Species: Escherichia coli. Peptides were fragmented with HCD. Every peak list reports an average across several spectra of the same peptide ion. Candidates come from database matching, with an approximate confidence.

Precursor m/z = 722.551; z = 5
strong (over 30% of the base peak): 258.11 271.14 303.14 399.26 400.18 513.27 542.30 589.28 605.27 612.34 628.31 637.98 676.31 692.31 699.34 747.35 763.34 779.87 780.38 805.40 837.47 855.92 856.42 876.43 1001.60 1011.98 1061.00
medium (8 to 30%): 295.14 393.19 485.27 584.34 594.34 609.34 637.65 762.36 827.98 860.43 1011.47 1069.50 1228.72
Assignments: 393.19 is y3; 605.27 is y5; 303.14 is y5++; 692.31 is y6; 763.34 is y7; 876.43 is y8; 271.14 is b4; 400.18 is b5; 513.27 is b6; 612.34 is b7; 628.31 is y6-CH4SO; 699.34 is y7-CH4SO; 594.34 is b7-H2O; 485.27 is a6; 584.34 is a7; 258.11 is internal GAE
Best hit: AAGAELVGMEDLADQIKKGEMN[Deamidated]FDVVIASPDAM[Oxidation]R - 0.85; something unlisted - 0.15
PTMs: deamidation on N22 and oxidation on M33 | Chemical formula: C153H250N40O54S3 | Calculated mass: 3607.7208 Da | Intensity explained: 41% | From protein: Large ribosomal subunit protein uL1 (rplA, P0A7L0) | Protein's organism: Escherichia coli